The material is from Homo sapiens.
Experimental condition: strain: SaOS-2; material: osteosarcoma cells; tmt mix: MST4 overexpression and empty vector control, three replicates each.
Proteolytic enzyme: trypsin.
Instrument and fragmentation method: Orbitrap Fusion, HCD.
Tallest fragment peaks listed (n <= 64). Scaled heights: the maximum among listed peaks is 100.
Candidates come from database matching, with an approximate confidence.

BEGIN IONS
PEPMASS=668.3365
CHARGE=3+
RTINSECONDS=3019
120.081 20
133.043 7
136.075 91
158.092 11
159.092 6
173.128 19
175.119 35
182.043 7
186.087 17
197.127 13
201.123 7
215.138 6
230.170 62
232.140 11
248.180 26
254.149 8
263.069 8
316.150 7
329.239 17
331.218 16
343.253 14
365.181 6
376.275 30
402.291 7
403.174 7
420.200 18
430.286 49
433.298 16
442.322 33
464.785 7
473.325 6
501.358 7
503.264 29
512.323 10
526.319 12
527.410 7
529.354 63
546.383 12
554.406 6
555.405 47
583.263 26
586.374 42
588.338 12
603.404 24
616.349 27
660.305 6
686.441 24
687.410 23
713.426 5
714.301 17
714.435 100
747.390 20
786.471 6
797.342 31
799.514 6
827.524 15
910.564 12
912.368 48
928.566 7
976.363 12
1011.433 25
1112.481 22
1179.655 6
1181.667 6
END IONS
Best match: (tmt)-TVVGQITVDM(ox)MYGGMR
Estimated confidence: 0.95
Could also be: nothing close
PTMs: a TMT 6/10/11-plex tag on the N-terminus and oxidation on M10 | Monoisotopic mass: 2001.9889 Da | Precursor mass error: -0.6 ppm | Protein: Citrate synthase, mitochondrial (CS, O75390) | Observed mass: 2001.988 Da
Fragment ions:
175.119	y1
420.200	y4
583.263	y5
714.301	y6
976.363	y8
331.218	b1
430.286	b2
529.354	b3
586.374	b4
714.435	b5
827.524	b6
928.566	b7
158.092	y1-NH3
403.174	y4-NH3
797.342	y7-CH4SO
912.368	y8-CH4SO
1011.433	y9-CH4SO
1112.481	y10-CH4SO
910.564	b7-H2O
402.291	a2
501.358	a3
686.441	a5
173.128	internal TV-CO
186.087	internal GQ
197.127	internal IT-H2O
201.123	internal TV
215.138	internal IT
263.069	internal DM(ox)
316.150	internal TVD
136.075	imm. Y
230.170	intact tag